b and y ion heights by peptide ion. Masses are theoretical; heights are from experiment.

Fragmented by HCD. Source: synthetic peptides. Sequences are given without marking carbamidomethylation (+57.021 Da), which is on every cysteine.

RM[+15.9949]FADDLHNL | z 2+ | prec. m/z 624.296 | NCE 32
<pre>
865.3873 : 100 <b7>
752.3032 : 83 <b6>
501.7267 : 43 <b8²⁺>
558.7482 : 31 <b9²⁺>
383.2037 : 27 <y3>
246.1448 : 11 <y2>
496.2878 : 11 <y4>
637.2762 : 9 <b5>
1002.4462 : 7 <b8>
611.3148 : 2 <y5>
522.2493 : 2 <b4>
132.1019 : 2 <y1>
376.6552 : 2 <b6²⁺>
451.2122 : 1 <b3>
304.1438 : 1 <b2>
</pre>

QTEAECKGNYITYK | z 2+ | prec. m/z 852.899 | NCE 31
<pre>
411.2238 : 100 <y3>
310.1761 : 87 <y2>
858.4356 : 64 <y7>
147.1128 : 51 <y1>
1146.5612 : 39 <y9>
230.1135 : 29 <b2>
1275.6038 : 26 <y10>
986.5306 : 26 <y8>
1346.6409 : 24 <y11>
788.8692 : 23 <y13²⁺>
524.3079 : 23 <y4>
738.3454 : 22 <y12²⁺>
673.8241 : 20 <y11²⁺>
359.1561 : 17 <b3>
1475.6835 : 17 <y12>
573.7842 : 17 <y9²⁺>
687.3712 : 12 <y5>
559.2358 : 11 <b5>
430.1932 : 10 <b4>
1181.4891 : 8 <b10>
801.4141 : 8 <y6>
1294.5732 : 6 <b11>
779.8458 : 6 <b13²⁺>
847.3615 : 5 <b7>
638.3055 : 5 <y10²⁺>
591.2482 : 4 <b10²⁺>
1395.6208 : 4 <b12>
1018.4258 : 3 <b9>
904.3829 : 3 <b8>
698.3141 : 3 <b12²⁺>
1558.6842 : 2 <b13>
1576.7312 : 2 <y13>
509.7166 : 2 <b9²⁺>
</pre>

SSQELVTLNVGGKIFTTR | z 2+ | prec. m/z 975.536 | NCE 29
<pre>
1306.7478 : 100 <y12>
1092.6160 : 75 <y10>
879.5047 : 69 <y8>
1405.8162 : 50 <y13>
432.1725 : 42 <b4>
1205.7001 : 38 <y11>
644.3250 : 26 <b6>
545.2566 : 23 <b5>
524.2827 : 22 <y4>
978.5731 : 19 <y9>
1518.9003 : 16 <y14>
653.8775 : 15 <y12²⁺>
1071.5681 : 13 <b10>
175.1190 : 13 <y1>
888.5043 : 12 <y16²⁺>
637.3668 : 12 <y5>
824.4750 : 10 <y15²⁺>
745.3727 : 10 <b7>
703.4117 : 10 <y13²⁺>
759.9537 : 9 <y14²⁺>
</pre>

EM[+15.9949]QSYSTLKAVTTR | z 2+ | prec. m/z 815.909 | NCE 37
<pre>
976.5786 : 100 <y9>
547.3198 : 56 <y5>
1226.6740 : 54 <y11>
675.4148 : 51 <y6>
1139.6418 : 50 <y10>
889.5466 : 43 <y8>
788.4988 : 31 <y7>
377.2143 : 29 <y3>
476.2827 : 21 <y4>
1354.7325 : 21 <y12>
277.0853 : 21 <b2>
175.1190 : 19 <y1>
677.8699 : 8 <y12²⁺>
613.8406 : 8 <y11²⁺>
276.1666 : 8 <y2>
751.3876 : 6 <y13²⁺>
488.7929 : 6 <y9²⁺>
570.3246 : 5 <y10²⁺>
405.1439 : 4 <b3>
492.1759 : 2 <b4>
445.2769 : 1 <y8²⁺>
</pre>

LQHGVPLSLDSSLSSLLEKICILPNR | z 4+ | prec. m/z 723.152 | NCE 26
<pre>
728.4213 : 100 <y12²⁺>
628.3632 : 41 <y10²⁺>
684.9052 : 28 <y11²⁺>
386.2146 : 27 <y3>
871.9953 : 26 <y15²⁺>
828.4793 : 21 <y14²⁺>
574.3090 : 18 <b11²⁺>
571.8212 : 18 <y9²⁺>
772.4134 : 14 <y6>
832.4676 : 14 <b8>
499.2987 : 13 <y4>
612.3828 : 11 <y5>
617.8250 : 10 <b12²⁺>
507.2999 : 9 <y8²⁺>
761.3990 : 9 <b15²⁺>
1029.5668 : 7 <y18²⁺>
885.4975 : 6 <y7>
416.7374 : 5 <b8²⁺>
717.8830 : 5 <b14²⁺>
386.7104 : 5 <y6²⁺>
1059.5939 : 5 <b20²⁺>
753.4190 : 4 <y20³⁺>
1196.1512 : 3 <b22²⁺>
1147.6106 : 3 <b11>
175.1190 : 3 <y1>
1060.5786 : 3 <b10>
1013.5925 : 3 <y8>
874.4831 : 2 <b17²⁺>
443.2524 : 2 <y7²⁺>
883.4862 : 2 <y24³⁺>
193.6110 : 2 <y3²⁺>
817.9410 : 2 <b16²⁺>
250.1530 : 2 <y4²⁺>
242.1499 : 1 <b2>
669.0370 : 1 <b19³⁺>
</pre>

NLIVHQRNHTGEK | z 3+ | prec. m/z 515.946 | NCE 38
<pre>
603.3104 : 100 <y10²⁺>
553.7761 : 98 <y9²⁺>
659.8524 : 69 <y11²⁺>
228.1343 : 56 <b2>
147.1128 : 44 <y1>
434.2245 : 37 <y4>
333.1768 : 35 <y3>
969.4861 : 27 <y8>
341.2183 : 22 <b3>
1106.5449 : 18 <y9>
485.2467 : 15 <y8²⁺>
841.4275 : 15 <y7>
571.2834 : 10 <y5>
716.3944 : 10 <y12²⁺>
685.3264 : 9 <y6>
276.1554 : 3 <y2>
</pre>

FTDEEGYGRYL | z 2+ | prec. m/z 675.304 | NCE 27
<pre>
728.3726 : 100 <y6>
1101.4847 : 97 <y9>
857.4152 : 54 <y7>
508.2878 : 36 <y4>
249.1234 : 33 <b2>
986.4578 : 30 <y8>
1202.5323 : 23 <y10>
671.3511 : 21 <y5>
364.1503 : 14 <b3>
493.1929 : 12 <b4>
1055.4429 : 9 <b9>
622.2355 : 7 <b5>
295.1652 : 6 <y2>
601.7698 : 4 <y10²⁺>
132.1019 : 3 <y1>
451.2664 : 3 <y3>
842.3203 : 3 <b7>
528.2251 : 2 <b9²⁺>
1218.5062 : 2 <b10>
679.2570 : 2 <b6>
609.7567 : 2 <b10²⁺>
551.2460 : 1 <y9²⁺>
</pre>

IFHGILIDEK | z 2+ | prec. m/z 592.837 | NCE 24
<pre>
462.7611 : 100 <y8²⁺>
787.4560 : 28 <y7>
276.1554 : 22 <y2>
536.2953 : 22 <y9²⁺>
398.2187 : 19 <b3>
909.5193 : 17 <b8>
924.5149 : 16 <y8>
261.1598 : 5 <b2>
568.3242 : 5 <b5>
681.4083 : 5 <b6>
617.3505 : 5 <y5>
391.1823 : 4 <y3>
794.4923 : 4 <b7>
1038.5619 : 4 <b9>
147.1128 : 4 <y1>
455.2401 : 3 <b4>
730.4345 : 3 <y6>
504.2664 : 3 <y4>
1071.5834 : 1 <y9>
</pre>